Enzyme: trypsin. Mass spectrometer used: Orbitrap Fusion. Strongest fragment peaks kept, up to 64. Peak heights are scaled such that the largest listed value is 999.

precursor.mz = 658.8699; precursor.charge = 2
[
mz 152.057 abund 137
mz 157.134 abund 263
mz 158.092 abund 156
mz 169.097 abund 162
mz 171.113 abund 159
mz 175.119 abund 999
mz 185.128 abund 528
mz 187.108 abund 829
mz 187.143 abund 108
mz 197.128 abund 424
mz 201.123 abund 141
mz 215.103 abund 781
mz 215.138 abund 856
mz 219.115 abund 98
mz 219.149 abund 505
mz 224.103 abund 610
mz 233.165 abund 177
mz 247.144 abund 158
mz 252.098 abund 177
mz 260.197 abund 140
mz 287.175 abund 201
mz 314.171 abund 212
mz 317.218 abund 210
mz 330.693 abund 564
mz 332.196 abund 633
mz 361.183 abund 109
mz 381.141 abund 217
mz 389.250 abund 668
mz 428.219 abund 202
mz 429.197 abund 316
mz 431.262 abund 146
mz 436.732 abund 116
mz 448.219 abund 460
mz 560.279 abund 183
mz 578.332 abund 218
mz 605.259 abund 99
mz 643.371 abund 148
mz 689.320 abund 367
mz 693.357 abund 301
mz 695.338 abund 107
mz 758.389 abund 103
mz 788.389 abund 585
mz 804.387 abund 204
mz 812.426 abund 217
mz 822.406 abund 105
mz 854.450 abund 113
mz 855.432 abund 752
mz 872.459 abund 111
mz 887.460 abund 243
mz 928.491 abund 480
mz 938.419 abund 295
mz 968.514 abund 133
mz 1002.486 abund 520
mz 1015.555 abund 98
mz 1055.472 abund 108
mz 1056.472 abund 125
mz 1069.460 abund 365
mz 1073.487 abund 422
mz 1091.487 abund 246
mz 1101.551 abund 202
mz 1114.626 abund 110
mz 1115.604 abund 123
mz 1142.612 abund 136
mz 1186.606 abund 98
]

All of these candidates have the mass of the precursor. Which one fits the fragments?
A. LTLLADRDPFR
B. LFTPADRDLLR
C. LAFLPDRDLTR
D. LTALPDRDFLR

It's C: LAFLPDRDLTR. Matched fragment ions of the b and y series: 3 for A, 2 for B, 9 for C and 3 for D.

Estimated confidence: confident
Interpreted peaks: 175.119 is y1; 855.432 is y7-NH3; 389.250 is y3; 332.196 is b3; 330.693 is y5++; 185.128 is b2; 928.491 is b8; 157.134 is a2; 428.219 is y7-NH3++; 158.092 is y1-NH3; 1142.612 is b10; 968.514 is y8-NH3; 436.732 is y7++; 854.450 is y7-H2O; 872.459 is y7; 1114.626 is a10